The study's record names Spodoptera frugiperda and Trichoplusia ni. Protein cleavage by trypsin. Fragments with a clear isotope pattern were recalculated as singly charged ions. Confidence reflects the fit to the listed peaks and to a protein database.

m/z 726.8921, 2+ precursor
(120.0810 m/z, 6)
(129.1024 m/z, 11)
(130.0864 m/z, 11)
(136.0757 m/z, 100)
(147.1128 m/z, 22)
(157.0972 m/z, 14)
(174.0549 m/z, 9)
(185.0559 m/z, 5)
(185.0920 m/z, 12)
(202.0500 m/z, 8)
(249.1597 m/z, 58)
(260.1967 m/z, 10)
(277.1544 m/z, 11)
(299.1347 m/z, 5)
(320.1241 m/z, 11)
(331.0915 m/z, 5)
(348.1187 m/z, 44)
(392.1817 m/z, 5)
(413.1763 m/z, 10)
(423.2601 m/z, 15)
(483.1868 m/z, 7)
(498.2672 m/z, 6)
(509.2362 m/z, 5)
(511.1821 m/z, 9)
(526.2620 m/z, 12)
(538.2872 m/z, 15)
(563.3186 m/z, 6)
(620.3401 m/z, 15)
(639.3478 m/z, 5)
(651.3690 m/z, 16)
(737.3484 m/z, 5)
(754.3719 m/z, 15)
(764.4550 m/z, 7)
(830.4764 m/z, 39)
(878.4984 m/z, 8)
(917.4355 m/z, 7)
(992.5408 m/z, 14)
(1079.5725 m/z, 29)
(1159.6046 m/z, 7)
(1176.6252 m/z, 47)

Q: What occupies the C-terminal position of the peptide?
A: It is lysine (K).

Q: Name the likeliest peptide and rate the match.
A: IYPSNNLLDYLK
Posterior probability: 0.99

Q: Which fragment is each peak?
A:
  129.1024 y1-H2O
  130.0864 y1-NH3
  136.0757 immonium Y
  147.1128 y1
  157.0972 internal PS-CO
  185.0920 internal PS
  249.1597 a2
  260.1967 y2
  277.1544 b2
  299.1347 internal PSN
  392.1817 internal LDY
  413.1763 internal PSNN
  423.2601 y3
  526.2620 internal PSNNL
  538.2872 y4
  639.3478 internal PSNNLL
  651.3690 y5
  764.4550 y6
  878.4984 y7
  992.5408 y8
  1079.5725 y9
  1159.6046 y10-NH3
  1176.6252 y10

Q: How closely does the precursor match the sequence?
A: The m/z calculates to 726.8903, so the error is +2.5 ppm.

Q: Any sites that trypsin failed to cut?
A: Missed cleavages: none.